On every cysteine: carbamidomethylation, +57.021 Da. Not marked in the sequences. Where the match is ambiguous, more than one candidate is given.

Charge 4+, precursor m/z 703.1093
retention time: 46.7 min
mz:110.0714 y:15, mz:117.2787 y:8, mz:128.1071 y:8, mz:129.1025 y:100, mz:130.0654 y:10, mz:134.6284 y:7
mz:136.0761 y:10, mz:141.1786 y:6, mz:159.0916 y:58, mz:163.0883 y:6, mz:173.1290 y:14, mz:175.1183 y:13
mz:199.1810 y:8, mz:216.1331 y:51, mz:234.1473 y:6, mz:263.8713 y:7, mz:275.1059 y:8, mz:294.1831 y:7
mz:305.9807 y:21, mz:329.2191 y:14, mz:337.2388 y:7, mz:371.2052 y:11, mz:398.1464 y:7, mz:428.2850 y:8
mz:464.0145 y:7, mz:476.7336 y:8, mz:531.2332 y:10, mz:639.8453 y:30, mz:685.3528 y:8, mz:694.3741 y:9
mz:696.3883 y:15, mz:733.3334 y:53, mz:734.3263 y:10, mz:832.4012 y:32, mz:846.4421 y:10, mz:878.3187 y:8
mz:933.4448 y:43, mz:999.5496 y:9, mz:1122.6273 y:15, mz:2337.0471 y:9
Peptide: SKIVGAPM[Oxidation]HDLLLWNNATVTTCHSK
Assignment confidence: confident, 99%
Mass error: +1.1 ppm
From protein: C-1-tetrahydrofolate synthase, cytoplasmic (MTHFD1, P11586)
Position in protein: 174-198
Measured neutral mass: 2808.408 Da
Order not fixed by the main ion series: S1-K2, G5-L12, W14-N15, N16-A17, S24-K25
Assigned peaks: Imm-H (110.0714) | y1-H2O (129.1025) | Imm-W (159.0916) | b2 (216.1331) | y2 (234.1473) | b3 (329.2191) | y3 (371.2052) | b4 (428.2850) | y4 (531.2332) | b12²⁺ (639.8453) | b13²⁺ (696.3883) | y6 (733.3334) | y7 (832.4012) | b15²⁺ (846.4421) | y8 (933.4448)

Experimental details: The biological material was derived from Homo sapiens. Proteolysis: trypsin. What were the spectra measured on? Q Exactive HF.